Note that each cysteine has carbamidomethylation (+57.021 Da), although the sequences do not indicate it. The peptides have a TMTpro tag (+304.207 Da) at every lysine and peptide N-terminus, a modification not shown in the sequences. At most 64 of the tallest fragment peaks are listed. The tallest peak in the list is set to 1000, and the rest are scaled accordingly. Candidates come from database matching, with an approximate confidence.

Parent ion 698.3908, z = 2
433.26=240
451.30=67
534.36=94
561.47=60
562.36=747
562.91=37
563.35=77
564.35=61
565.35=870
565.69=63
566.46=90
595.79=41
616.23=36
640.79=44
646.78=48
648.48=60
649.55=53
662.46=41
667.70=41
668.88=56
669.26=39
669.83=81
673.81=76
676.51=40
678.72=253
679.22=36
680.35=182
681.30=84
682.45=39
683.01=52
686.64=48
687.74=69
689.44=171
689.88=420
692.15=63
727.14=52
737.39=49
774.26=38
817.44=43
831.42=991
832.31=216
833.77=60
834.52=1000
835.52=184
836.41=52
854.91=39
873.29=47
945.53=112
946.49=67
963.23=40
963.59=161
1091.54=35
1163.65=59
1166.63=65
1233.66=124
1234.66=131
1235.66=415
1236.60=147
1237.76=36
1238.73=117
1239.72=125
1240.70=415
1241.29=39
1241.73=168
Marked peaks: 451.30 y1, 565.35 y2, 680.35 y3, 737.39 y4, 834.52 y5, 963.59 y6, 433.26 b1, 562.36 b2, 831.42 b5, 662.46 y3-H2O, 817.44 y5-NH3, 534.36 a2, 945.53 b6 or y6-H2O, 689.88 prec-H2O^2+, 681.30 y3 M+1, 832.31 b5 M+1, 835.52 y5 M+1
Best hit: QEPGDNK (99%)
Elemental formula: C47[13C]14H100N12[15N]4O20
Order not shown by the fragments: none

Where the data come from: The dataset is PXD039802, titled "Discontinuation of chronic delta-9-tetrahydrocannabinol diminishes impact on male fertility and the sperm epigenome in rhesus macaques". Species: Macaca mulatta. Recorded for this sample: run type: fraction series; material: seminal fluid; mixed conditions: pre-THC, moderate THC, heavy THC and post-discontinuation samples plus pooled reference. The protease here was trypsin. The measurements were made on Orbitrap Fusion. Low-resolution MS/MS; allow 0.5 m/z on fragment masses.